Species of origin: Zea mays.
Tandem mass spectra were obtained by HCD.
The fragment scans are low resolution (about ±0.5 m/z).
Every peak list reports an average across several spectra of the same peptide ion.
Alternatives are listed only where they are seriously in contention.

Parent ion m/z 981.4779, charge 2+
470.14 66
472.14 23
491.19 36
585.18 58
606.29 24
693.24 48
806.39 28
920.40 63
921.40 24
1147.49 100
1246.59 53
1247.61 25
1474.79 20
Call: (ac)-AC(cam)LTDLVNLNLSDNTEK
Estimated confidence: 99%
Share of listed intensity explained: 96% | Order not fixed by the main ion series: A1-T4, D5-L6, N8-L9, N14-K17
Annotated peaks:
470.14 → b4-H2O
491.19 → y4
585.18 → b5-H2O
606.29 → y5
693.24 → y6
806.39 → y7
920.40 → y8
921.40 → y8 iso1
1147.49 → y10
1246.59 → y11
1247.61 → y11 iso1
1474.79 → y13